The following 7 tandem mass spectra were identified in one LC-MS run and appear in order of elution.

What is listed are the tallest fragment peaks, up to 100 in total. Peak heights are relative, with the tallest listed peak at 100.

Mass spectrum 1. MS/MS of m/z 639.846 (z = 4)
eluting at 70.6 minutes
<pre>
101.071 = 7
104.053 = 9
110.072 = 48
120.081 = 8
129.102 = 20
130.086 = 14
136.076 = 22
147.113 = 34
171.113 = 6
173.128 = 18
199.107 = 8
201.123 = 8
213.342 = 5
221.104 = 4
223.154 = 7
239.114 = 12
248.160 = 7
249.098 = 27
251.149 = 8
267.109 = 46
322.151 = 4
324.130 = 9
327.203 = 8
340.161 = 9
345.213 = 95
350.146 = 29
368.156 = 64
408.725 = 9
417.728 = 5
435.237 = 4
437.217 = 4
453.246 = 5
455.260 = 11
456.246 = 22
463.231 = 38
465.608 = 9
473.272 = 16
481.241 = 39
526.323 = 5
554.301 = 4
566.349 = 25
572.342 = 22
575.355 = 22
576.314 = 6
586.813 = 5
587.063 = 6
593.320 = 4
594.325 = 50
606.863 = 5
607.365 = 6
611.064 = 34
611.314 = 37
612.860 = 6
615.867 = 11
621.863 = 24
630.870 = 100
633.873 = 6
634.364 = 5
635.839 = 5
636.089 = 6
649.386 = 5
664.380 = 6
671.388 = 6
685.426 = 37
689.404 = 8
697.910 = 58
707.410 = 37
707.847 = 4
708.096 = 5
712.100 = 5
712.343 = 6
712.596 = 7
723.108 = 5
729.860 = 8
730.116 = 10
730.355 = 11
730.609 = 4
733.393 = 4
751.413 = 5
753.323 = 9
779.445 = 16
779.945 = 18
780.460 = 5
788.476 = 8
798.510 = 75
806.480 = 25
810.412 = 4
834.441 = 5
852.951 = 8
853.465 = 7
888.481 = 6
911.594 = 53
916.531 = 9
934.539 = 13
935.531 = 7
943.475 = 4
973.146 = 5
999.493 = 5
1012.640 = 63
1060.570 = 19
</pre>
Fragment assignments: y1 +K = 147.113; y11++ = 649.386; y12++ +P = 697.910; y12+++ = 465.608; y13++ +Y = 779.445; y14++ +M[Oxidation] = 852.951; b2 +HI = 251.149; b6 = 607.365; b7 +G = 664.380; b8 +S = 751.413; b10 +TM[Oxidation] = 999.493; y1-H2O = 129.102; y1-NH3 = 130.086; y12-NH3++ = 689.404; b8-H2O = 733.393; b9-H2O = 834.441; b9-H2O++ = 417.728; a2 = 223.154; imm M = 104.053; imm H = 110.072; imm Y = 136.076; y13++ M+1 = 779.945
Matches:
- HIVLSGGSTM[Oxidation]YPGLPSRLERELK | fairly high, 90%
Residues whose order the peaks leave open: H1-I2, V3-G6, G13-L22

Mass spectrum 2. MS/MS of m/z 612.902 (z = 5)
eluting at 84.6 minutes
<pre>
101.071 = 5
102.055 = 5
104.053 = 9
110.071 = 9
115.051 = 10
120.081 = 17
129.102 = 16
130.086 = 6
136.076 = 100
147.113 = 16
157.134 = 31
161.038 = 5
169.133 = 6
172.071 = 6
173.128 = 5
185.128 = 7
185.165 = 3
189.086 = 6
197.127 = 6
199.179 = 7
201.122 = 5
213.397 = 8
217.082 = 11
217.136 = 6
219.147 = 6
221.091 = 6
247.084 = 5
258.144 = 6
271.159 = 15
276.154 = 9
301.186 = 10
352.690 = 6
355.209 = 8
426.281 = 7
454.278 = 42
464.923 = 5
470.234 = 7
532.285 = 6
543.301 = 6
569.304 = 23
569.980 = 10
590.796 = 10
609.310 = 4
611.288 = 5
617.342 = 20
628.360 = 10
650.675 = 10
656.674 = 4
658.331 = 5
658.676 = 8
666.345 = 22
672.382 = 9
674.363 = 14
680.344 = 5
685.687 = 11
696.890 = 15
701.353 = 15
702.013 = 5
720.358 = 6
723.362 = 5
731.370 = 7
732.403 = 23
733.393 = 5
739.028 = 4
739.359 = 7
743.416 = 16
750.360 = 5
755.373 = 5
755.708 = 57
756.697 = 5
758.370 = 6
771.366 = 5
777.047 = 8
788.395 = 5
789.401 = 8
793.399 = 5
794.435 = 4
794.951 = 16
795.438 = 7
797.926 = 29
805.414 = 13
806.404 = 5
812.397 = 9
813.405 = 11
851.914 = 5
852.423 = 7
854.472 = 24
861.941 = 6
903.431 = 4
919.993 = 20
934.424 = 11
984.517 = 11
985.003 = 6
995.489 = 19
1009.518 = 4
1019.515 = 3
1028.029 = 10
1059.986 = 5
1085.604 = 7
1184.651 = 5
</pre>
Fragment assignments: y1 +K = 147.113; y3 +PG = 301.186; y6 +NRT = 672.382; y7 +A = 743.416; y10 +TQL = 1085.604; y10++ = 543.301; y12++ +AV = 628.360; y13++ +H = 696.890; y13+++ = 464.923; y14++ +A = 732.403; y15++ +M = 797.926; y15+++ = 532.285; y16++ +L = 854.472; y16+++ = 569.980; y17++ +M = 919.993; y18++ +E = 984.517; y18+++ = 656.674; y19++ +S = 1028.029; y19+++ = 685.687; y21+++ +GC = 739.028; y23+++ +GG = 777.047; b4 = 470.234; b5 +V = 569.304; b7 +YG = 789.401; b9 +GG = 903.431; y1-H2O = 129.102; y1-NH3 = 130.086; y5-NH3++ = 271.159; y19-NH3++ = 1019.515; b5-H2O++ = 276.154; b7-H2O = 771.366; precursor-H2O^5 = 609.310; internal GG = 115.051; internal LA-CO = 157.134; internal GC = 161.038; internal GGG = 172.071; internal TV-CO = 173.128; internal LA = 185.128; internal SE-CO = 189.086; internal TV = 201.122; internal SE = 217.082; internal YG = 221.091; internal PRT = 355.209; internal PRTV = 454.278; internal PRTVY = 617.342; internal PRTVYG = 674.363; imm Q = 101.071; imm E = 102.055; imm M = 104.053; imm H = 110.071; imm Y = 136.076; y21+++ M+1 = 739.359
Matches:
- DPRTVYGGGCSEMLMAHAVTQLANRTPGK | high, 99%
Residues whose order the peaks leave open: D1-T4, A18-V19, T20-L22, N24-T26, P27-G28

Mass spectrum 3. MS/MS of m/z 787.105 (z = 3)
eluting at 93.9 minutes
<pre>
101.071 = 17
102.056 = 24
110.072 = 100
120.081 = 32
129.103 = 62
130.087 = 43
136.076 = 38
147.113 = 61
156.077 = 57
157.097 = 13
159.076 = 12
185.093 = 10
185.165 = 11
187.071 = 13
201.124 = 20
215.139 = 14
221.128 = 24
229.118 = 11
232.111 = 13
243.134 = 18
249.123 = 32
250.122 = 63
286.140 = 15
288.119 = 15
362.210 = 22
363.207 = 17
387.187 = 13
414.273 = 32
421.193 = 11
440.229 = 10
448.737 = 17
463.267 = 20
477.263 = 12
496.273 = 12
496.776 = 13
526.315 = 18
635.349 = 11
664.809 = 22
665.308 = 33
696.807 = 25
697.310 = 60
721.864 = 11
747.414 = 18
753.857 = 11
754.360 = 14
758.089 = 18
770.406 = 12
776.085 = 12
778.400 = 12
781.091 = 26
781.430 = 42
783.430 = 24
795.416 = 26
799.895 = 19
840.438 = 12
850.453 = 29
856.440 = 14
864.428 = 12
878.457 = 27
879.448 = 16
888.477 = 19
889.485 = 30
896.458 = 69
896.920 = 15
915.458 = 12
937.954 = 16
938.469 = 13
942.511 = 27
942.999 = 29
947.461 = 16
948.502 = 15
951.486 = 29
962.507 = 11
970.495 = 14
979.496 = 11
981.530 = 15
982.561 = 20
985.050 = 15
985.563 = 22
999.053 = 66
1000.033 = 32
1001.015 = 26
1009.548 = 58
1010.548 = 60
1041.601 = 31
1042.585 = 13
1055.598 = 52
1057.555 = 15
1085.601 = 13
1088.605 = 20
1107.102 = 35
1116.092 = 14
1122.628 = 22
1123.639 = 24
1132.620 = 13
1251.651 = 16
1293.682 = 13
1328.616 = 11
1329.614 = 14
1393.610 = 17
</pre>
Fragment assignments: y1 +K = 147.113; y2 +C = 250.122; y3 +I = 363.207; y21+++ = 758.089; b2 +SP = 185.093; b8 = 840.438; b9++ +I = 477.263; b11 +LG = 1123.639; b18++ = 942.511; b19++ +I = 999.053; b20++ +I = 1055.598; b21++ +C = 1107.102; y1-H2O = 129.103; y1-NH3 = 130.087; y2-H2O = 232.111; y8-NH3 = 962.507; a2 = 157.097; precursor-H2O+++ = 781.091; precursor-NH3+++ = 781.430; imm E = 102.056; imm F = 120.081
Matches:
- SPNGTIRNILGGTVFREAIICK | fairly high, 90%
Residues whose order the peaks leave open: N3-N8, L10-G11, G12-A18

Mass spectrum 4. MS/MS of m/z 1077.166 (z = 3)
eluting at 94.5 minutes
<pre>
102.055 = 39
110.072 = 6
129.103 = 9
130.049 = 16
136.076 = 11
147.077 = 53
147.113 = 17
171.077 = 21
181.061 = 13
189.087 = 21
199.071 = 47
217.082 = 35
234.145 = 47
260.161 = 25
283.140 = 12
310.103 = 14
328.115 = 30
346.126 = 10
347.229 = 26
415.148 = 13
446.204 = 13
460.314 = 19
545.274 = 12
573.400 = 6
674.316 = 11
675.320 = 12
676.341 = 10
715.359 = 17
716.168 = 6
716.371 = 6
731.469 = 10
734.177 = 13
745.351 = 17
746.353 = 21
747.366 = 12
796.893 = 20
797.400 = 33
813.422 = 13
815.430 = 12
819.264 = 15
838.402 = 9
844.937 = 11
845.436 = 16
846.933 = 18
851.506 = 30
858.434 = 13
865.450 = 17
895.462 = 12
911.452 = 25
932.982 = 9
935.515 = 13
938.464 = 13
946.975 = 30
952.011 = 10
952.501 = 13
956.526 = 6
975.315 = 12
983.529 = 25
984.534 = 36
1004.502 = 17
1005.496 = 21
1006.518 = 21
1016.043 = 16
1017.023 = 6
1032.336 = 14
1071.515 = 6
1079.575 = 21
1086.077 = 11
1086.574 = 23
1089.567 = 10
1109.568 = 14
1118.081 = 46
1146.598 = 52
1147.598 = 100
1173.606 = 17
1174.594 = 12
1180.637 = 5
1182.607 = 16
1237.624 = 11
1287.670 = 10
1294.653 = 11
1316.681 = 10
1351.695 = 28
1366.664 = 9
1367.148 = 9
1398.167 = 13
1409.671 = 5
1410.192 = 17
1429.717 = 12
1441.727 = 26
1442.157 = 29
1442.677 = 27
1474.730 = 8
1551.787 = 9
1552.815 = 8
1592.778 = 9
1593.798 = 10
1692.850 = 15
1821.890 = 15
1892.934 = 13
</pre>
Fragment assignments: y1 +K = 147.113; y2 +S = 234.145; y3 +I = 347.229; y4 +L = 460.314; y5 +L = 573.400; y7 +GT = 731.469; y9 +GM[Oxidation] = 935.515; y11 +GS = 1079.575; y12 +T = 1180.637; y14 +GG = 1294.653; y15 +G = 1351.695; y15++ = 676.341; y17 +SL = 1551.787; y18++ +H = 844.937; y19++ +T = 895.462; y20++ +L = 952.011; y21++ +Q = 1016.043; y22++ +F = 1089.567; y23++ +G = 1118.081; y29++ = 1442.677; b2 +ES = 217.082; b3 +E = 346.126; b29++ = 1442.157; y1-H2O = 129.103; y23-CH4SO++ = 1086.077; y23-NH3++ = 1109.568; y24-NH3++ = 1173.606; b2-H2O = 199.071; b3-H2O = 328.115; b4-H2O = 415.148; a1 = 102.055; a2 = 189.087; imm H = 110.072; y18++ M+1 = 845.436; y23-CH4SO++ M+1 = 1086.574
Matches:
- ESESCDCLQGFQLTHSLGGGTGSGM[Oxidation]GTLLISK | high, 99%
Residues whose order the peaks leave open: E1-S2, S4-Q9, S16-L17, G22-S23, G24-M25, G26-T27

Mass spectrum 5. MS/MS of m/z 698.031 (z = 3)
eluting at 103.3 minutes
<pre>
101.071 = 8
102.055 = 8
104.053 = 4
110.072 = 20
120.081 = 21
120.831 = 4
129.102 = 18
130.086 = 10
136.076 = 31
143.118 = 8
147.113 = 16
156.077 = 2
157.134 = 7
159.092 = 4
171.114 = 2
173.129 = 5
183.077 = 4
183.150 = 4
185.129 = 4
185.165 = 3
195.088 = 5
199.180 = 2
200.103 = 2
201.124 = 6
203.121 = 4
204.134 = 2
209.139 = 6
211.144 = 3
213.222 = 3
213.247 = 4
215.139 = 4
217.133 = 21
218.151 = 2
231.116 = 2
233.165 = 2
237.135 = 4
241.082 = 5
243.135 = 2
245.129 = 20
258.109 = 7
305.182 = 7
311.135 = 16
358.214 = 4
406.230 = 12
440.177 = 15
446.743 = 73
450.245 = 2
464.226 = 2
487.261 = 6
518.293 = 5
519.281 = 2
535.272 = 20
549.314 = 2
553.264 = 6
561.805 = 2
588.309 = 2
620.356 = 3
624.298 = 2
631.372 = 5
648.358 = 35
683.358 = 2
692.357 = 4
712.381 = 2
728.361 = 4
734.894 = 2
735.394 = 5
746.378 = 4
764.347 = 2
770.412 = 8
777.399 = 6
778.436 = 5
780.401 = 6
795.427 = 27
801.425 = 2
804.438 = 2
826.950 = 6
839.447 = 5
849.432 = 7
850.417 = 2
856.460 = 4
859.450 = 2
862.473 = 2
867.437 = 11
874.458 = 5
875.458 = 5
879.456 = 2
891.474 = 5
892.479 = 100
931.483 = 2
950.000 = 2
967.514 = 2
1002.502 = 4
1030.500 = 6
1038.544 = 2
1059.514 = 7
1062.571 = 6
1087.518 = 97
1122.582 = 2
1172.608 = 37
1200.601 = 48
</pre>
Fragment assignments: y1 +K = 147.113; y2 +A = 218.151; y3 +S = 305.182; y4 +T = 406.230; y5 +E = 535.272; y6 +I = 648.358; y7 +F = 795.427; y8 +P = 892.479; y8++ = 446.743; y13++ = 734.894; y14++ +A = 770.412; y15++ +L = 826.950; y16++ +E = 891.474; b2 +[Gln->pyro-Glu]-QA = 183.077; b3 +Q = 311.135; b4 +E = 440.177; b5 +L = 553.264; b6 +A = 624.298; b7 +R = 780.401; b8 +S = 867.437; b9 +Y = 1030.500; b10 +G = 1087.518; b11 +I = 1200.601; y1-H2O = 129.102; y1-NH3 = 130.086; y2-NH3 = 201.124; y8-NH3 = 875.458; a9 = 1002.502; a11 = 1172.608; precursor-NH3+++ = 692.357; internal GI-CO = 143.118; internal LA-CO = 157.134; internal GI = 171.114; internal IP-CO = 183.150; internal LA = 185.129; internal AQ = 200.103; internal IP = 211.144; internal EL-CO = 215.139; internal PF-CO = 217.133; internal EL = 243.135; internal PF = 245.129; internal QE = 258.109; internal IPF = 358.214; internal RSYG = 464.226; imm Q = 101.071; imm E = 102.055; imm F = 120.081; imm Y = 136.076
Matches:
- [Gln->pyro-Glu]-QAQELARSYGIPFIETSAK | high, 99%
Residues whose order the peaks leave open: Q1-A2

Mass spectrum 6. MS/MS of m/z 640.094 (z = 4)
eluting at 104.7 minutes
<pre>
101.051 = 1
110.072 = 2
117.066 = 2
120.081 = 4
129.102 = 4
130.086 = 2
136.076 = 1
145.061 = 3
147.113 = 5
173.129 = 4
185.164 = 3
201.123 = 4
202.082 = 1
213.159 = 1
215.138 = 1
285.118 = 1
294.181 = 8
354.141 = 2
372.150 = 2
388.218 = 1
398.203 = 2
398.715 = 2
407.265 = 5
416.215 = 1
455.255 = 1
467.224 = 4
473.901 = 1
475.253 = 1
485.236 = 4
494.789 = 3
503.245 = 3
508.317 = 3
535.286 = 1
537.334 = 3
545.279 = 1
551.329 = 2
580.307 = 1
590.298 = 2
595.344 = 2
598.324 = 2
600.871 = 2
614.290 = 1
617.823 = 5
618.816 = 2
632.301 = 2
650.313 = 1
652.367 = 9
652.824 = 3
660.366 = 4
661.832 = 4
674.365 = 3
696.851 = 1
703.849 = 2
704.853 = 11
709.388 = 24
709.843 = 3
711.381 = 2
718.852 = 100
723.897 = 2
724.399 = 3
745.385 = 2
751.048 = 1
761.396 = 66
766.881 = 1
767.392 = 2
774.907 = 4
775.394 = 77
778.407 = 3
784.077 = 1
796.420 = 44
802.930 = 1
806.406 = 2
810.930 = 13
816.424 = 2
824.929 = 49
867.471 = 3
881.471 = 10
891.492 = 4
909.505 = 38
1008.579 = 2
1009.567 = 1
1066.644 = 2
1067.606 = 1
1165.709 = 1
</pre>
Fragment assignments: y1 +K = 147.113; y2 +F = 294.181; y3 +L = 407.265; y4 +T = 508.317; y5 +S = 595.344; y6 +G = 652.367; y7 +G = 709.388; y8 +S = 796.420; y8++ = 398.715; y9 +L = 909.505; y9++ = 455.255; y10 +V = 1008.579; b11++ = 661.832; b12++ +N = 718.852; b13++ +I = 775.394; b14++ +V = 824.929; b15++ +L = 881.471; y1-H2O = 129.102; y1-NH3 = 130.086; y8-H2O = 778.407; y9-H2O = 891.492; b11-H2O++ = 652.824; b12-H2O++ = 709.843; b13-NH3++ = 766.881; internal SG-CO = 117.066; internal SG = 145.061; internal LS-CO = 173.129; internal IV-CO = 185.164; internal LS = 201.123; internal SN = 202.082; internal IV = 213.159; internal TL = 215.138; imm F = 120.081
Matches:
- SDMDLRRTLFSNIVLSGGSTLFK | high, 99%
Residues whose order the peaks leave open: S1-S11

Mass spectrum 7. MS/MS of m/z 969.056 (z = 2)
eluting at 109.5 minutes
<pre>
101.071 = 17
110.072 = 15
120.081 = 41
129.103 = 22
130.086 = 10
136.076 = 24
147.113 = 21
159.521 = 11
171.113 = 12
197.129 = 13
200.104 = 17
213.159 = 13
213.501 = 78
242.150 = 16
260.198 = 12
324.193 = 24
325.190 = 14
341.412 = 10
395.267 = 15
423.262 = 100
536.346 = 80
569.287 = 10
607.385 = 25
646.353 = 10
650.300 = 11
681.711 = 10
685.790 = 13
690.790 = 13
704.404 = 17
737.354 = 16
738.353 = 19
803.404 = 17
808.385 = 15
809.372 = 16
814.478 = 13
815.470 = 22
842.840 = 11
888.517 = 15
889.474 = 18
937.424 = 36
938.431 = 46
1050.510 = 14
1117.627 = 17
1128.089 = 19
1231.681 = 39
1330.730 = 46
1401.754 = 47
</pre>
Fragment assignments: y1 +K = 147.113; y2 +I = 260.198; y6 = 704.404; y8 +AL = 888.517; y12 = 1330.730; b3 +[Gln->pyro-Glu]-QLV = 324.193; b4 +V = 423.262; b5 +L = 536.346; b6 +A = 607.385; y1-H2O = 129.103; y1-NH3 = 130.086; a2 = 197.129; a4 = 395.267; internal AV = 171.113; internal LV = 213.159; imm Q = 101.071
Matches:
- [Gln->pyro-Glu]-QLVVLAVEDVALALMEIK | high, 99%
Residues whose order the peaks leave open: Q1-V3, V7-V10, A11-L12, A13-E16

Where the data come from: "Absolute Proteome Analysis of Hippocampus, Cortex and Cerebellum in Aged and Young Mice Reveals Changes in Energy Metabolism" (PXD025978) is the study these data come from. Sample species: Mus musculus. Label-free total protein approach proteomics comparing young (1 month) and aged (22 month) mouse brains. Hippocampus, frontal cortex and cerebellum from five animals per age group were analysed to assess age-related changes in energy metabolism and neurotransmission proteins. Conditions of this sample: strain: C57BL/10J; extract: SDS lysate, MED FASP LysC and trypsin digest. The peptides result from digestion with trypsin. Note that the data were acquired on Q Exactive HF with HCD fragmentation.